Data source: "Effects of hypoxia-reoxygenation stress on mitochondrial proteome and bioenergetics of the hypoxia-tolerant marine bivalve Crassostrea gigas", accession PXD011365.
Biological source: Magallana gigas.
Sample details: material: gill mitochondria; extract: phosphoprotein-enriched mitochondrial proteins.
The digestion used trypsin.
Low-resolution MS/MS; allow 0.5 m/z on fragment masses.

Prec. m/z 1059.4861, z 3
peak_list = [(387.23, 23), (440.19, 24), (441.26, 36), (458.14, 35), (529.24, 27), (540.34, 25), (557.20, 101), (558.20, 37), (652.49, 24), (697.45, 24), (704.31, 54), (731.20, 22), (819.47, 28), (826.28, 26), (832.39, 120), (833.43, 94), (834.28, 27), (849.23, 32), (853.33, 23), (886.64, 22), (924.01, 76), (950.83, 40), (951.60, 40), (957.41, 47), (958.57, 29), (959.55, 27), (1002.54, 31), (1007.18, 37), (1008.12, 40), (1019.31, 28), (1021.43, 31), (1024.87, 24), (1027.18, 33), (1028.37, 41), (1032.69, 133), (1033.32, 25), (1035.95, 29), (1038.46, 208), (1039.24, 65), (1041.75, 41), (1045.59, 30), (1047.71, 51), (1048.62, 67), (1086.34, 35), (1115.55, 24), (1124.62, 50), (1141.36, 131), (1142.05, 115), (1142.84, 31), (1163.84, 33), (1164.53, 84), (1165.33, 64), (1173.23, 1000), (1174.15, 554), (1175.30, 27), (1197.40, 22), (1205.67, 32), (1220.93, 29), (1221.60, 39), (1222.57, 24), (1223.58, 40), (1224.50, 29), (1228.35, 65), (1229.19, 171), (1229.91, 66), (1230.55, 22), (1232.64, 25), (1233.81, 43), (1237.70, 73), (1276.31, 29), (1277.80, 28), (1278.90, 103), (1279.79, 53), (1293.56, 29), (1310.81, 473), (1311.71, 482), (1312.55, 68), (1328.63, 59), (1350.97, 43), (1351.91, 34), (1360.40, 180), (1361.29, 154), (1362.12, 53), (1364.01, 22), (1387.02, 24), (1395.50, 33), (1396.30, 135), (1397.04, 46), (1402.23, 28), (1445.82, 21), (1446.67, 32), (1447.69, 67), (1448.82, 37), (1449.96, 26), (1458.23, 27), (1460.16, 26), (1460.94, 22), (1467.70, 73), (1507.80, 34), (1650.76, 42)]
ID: C[Carbamidomethyl]PEAVFQPSFLGM[Oxidation]ESSGIHETTYNSIMK
P(correct): 99%
Modified residues: carbamidomethylation on C1 and oxidation on M13 | Chemical formula: C138H210N34O46S3 | Calculated mass: 3175.4301 Da | Mass error: +2.0 ppm | Intensity explained: 32% | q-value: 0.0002 | Precursor neutral mass: 3175.436 Da | Order not fixed by the main ion series: C1-P2, S9-I18, H19-E20, T21-K28
Interpreted peaks: y21 2+ = 1173.23, y23 2+ = 1310.81, y24 2+ = 1360.40, b7 = 832.39, b5 = 557.20, y21-NH3 2+ or y21-H2O 2+ = 1164.53, b6 = 704.31, y20 2+ = 1124.62, y8 = 957.41, y10 = 1223.58, b5 M+1 = 558.20, b4 = 458.14, y8 M+1 = 958.57, y10 M+1 = 1224.50, y26 2+ = 1460.16, b4-H2O = 440.19, b3 = 387.23